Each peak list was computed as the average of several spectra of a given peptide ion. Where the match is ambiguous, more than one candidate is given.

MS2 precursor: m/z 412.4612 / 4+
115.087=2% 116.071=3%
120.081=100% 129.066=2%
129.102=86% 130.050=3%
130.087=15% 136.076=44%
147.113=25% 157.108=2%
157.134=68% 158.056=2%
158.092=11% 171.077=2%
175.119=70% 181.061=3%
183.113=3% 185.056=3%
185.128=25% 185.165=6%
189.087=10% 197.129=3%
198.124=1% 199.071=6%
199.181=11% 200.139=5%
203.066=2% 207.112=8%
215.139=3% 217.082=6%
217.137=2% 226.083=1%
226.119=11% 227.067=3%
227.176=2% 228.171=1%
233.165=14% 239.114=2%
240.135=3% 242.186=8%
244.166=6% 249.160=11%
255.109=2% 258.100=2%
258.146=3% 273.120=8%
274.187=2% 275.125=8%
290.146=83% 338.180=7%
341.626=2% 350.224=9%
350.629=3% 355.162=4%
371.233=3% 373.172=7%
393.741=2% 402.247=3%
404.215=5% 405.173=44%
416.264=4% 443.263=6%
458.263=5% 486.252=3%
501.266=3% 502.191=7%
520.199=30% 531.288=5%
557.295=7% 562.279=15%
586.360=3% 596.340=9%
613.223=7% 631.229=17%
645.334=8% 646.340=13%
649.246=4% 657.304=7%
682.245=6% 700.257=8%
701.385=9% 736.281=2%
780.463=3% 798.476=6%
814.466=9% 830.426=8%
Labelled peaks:
157.108  y1-H2O
157.134  a2
158.092  y1-NH3
175.119  y1
185.128  b2
273.120  y2-NH3
290.146  y2
355.162  internal DKE-H2O
371.233  internal KEI
373.172  internal DKE
405.173  y3
458.263  internal KEIS
486.252  internal DKEI
501.266  internal KDKE
502.191  y4-H2O
520.199  y4
631.229  y5-H2O
649.246  y5
736.281  y6
780.463  b7-H2O
798.476  b7
Likeliest peptide: ALLKDKEISEDDDR
Confidence: 0.99
Other contenders: n/a
Modified residues: none; Molecular formula: C68H115N19O28; Share of listed intensity explained: 41%; Backbone bonds with an ion: 8 of 13; Protein: Ribosome-recycling factor (frr, P0A805); Protein positions: 141-154; Order not shown by the fragments: A1-L2, L3-E7

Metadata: The specimen is from Escherichia coli. Peptides were fragmented with HCD.